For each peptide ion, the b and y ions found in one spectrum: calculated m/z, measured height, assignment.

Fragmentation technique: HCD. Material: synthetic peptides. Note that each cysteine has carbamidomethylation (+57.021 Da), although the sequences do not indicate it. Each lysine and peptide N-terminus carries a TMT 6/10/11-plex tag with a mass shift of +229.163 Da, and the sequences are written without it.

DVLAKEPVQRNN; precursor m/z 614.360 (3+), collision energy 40
	133.061=11 "y(1)"
	247.104=4 "y(2)"
	345.197=100 "b(1)"
	403.205=5 "y(3)"
	444.266=38 "b(2)"
	493.326=42 "b(5)++"
	531.263=3 "y(4)"
	557.350=39 "b(3)"
	557.847=75 "b(6)++"
	606.374=25 "b(7)++"
	607.346=4 "y(8)++"
	628.387=18 "b(4)"
	655.908=27 "b(8)++"
	699.407=6 "y(10)++"
	719.937=12 "b(9)++"
	727.385=30 "y(6)"
	748.941=10 "y(11)++"
	856.427=5 "y(7)"

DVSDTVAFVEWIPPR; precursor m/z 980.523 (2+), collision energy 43
	175.119=44 "y(1)"
	272.172=20 "y(2)"
	345.197=100 "b(1)"
	369.224=80 "y(3)"
	444.266=21 "b(2)"
	482.309=15 "y(4)"
	531.298=18 "b(3)"
	646.325=66 "b(4)"
	668.388=24 "y(5)"
	747.372=46 "b(5)"
	846.441=37 "b(6)"
	917.478=57 "b(7)"
	1064.546=25 "b(8)"
	1163.615=10 "b(9)"
	1292.657=13 "b(10)"
	1314.720=18 "y(11)"

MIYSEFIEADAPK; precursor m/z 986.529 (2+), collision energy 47
	361.211=100 "b(1)"
	376.276=31 "y(1)"
	473.328=45 "y(2)"
	474.295=36 "b(2)"
	544.366=15 "y(3)"
	637.358=18 "b(3)"
	724.390=12 "b(4)"
	853.433=18 "b(5)"
	1000.501=5 "b(6)"

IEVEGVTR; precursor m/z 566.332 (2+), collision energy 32
	175.119=97 "y(1)"
	276.167=9 "y(2)"
	343.254=45 "b(1)"
	375.235=3 "y(3)"
	432.257=94 "y(4)"
	472.297=55 "b(2)"
	561.299=16 "y(5)"
	571.365=32 "b(3)"
	660.367=46 "y(6)"
	700.408=80 "b(4)"
	757.429=100 "b(5)"
	789.410=75 "y(7)"
	856.498=84 "b(6)"
	957.545=51 "b(7)"

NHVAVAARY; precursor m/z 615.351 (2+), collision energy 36
	182.081=8 "y(1)"
	326.192=100 "b(4)++"
	338.182=8 "y(2)"
	344.213=75 "b(1)"
	375.727=43 "b(5)++"
	411.245=45 "b(6)++"
	480.257=18 "y(4)"
	481.272=98 "b(2)"
	524.814=37 "b(8)++"
	579.325=17 "y(5)"
	580.340=69 "b(3)"
	650.362=70 "y(6)"
	651.378=82 "b(4)"
	749.430=75 "y(7)"
	750.446=73 "b(5)"
	821.483=36 "b(6)"
	886.489=76 "y(8)"
	892.520=26 "b(7)"

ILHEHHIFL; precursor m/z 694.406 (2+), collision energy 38
	279.170=7 "y(2)"
	343.254=31 "b(1)"
	361.724=7 "b(4)++"
	392.254=1 "y(3)"
	398.211=4 "y(6)++"
	430.253=66 "b(5)++"
	456.338=43 "b(2)"
	498.782=87 "b(6)++"
	529.313=7 "y(4)"
	555.325=18 "b(7)++"
	593.397=50 "b(3)"
	666.372=4 "y(5)"
	722.440=100 "b(4)"
	859.499=85 "b(5)"
	996.558=3 "b(6)"

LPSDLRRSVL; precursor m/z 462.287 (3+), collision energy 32
	132.102=3 "y(1)"
	315.706=20 "y(5)++"
	343.254=11 "b(1)"
	372.248=100 "y(6)++"
	456.279=2 "b(6)++"
	521.804=2 "y(9)++"
	642.366=21 "b(4)"

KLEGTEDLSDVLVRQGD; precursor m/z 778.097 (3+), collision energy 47
	134.045=19 "y(1)"
	191.066=5 "y(2)"
	294.218=42 "b(1)++"
	319.125=11 "y(3)"
	350.760=15 "b(2)++"
	415.281=51 "b(3)++"
	443.792=20 "b(4)++"
	475.226=19 "y(4)"
	494.316=15 "b(5)++"
	558.837=19 "b(6)++"
	574.294=11 "y(5)"
	587.428=22 "b(1)"
	616.350=100 "b(7)++"
	672.892=8 "b(8)++"
	687.378=11 "y(6)"
	700.512=4 "b(2)"
	716.408=5 "b(9)++"
	773.922=26 "b(10)++"
	786.447=42 "y(7)"
	829.555=5 "b(3)"
	886.576=5 "b(4)"
	901.474=6 "y(8)"
	988.506=8 "y(9)"
	1101.590=13 "y(10)"
	1216.617=2 "y(11)"
	1231.693=4 "b(7)"